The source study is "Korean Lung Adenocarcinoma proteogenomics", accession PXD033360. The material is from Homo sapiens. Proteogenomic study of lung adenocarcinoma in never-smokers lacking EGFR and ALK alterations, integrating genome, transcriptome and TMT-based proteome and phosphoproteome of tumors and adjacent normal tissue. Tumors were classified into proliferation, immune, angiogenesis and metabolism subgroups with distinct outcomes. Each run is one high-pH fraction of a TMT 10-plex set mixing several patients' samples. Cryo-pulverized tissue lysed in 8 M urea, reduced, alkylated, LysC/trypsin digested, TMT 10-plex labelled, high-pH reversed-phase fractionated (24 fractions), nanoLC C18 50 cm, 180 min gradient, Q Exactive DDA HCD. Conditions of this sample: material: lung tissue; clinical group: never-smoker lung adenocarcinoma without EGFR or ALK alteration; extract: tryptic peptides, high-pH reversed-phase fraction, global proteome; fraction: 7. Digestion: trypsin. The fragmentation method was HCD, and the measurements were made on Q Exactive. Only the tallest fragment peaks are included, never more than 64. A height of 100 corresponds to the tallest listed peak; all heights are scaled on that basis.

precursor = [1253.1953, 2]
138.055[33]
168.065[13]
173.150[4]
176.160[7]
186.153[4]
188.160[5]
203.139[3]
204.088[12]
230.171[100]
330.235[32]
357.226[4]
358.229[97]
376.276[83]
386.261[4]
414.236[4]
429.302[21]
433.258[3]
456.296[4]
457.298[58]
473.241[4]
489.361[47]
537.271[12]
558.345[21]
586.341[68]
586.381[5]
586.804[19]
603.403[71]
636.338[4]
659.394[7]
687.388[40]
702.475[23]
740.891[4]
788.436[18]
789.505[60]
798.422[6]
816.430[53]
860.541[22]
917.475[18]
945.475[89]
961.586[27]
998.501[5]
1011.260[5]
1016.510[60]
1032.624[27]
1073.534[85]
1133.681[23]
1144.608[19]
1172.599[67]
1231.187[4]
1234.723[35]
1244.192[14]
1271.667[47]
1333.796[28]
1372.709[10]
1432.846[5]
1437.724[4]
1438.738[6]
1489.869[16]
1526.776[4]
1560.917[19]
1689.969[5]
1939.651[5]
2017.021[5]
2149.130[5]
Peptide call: [TMT6plex]-QVETEEAGVVTTATASVNLK[TMT6plex]
Assignment confidence: 0.99
Modified residues: a TMT 6/10/11-plex tag on the N-terminus and a TMT 6/10/11-plex tag on K20; Elemental formula: C102[13C]8H187N25[15N]2O38; Explained intensity: 89%; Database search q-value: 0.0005; Protein match: PC4 and SFRS1-interacting protein (PSIP1, O75475); Protein positions: 156-175; Precursor neutral mass: 2504.376 Da
Assigned peaks: 230.171 cleaved tag, 330.235 a1, 358.229 b1, 376.276 y1, 414.236 internal-SVNL, 429.302 a2, 457.298 b2, 489.361 y2, 558.345 a3, 586.341 b3, 586.381 y3-NH3, 603.403 y3, 659.394 a4, 687.388 b4, 702.475 y4, 788.436 a5, 789.505 y5, 798.422 b5-H2O, 816.430 b5, 860.541 y6, 917.475 a6, 945.475 b6, 961.586 y7, 998.501 b7-H2O, 1016.510 b7, 1032.624 y8, 1073.534 b8, 1133.681 y9, 1144.608 a9, 1172.599 b9, 1234.723 y10, 1244.192 prec-H2O^2, 1271.667 b10, 1333.796 y11, 1372.709 b11, 1432.846 y12, 1489.869 y13, 1560.917 y14, 1689.969 y15, 2017.021 b18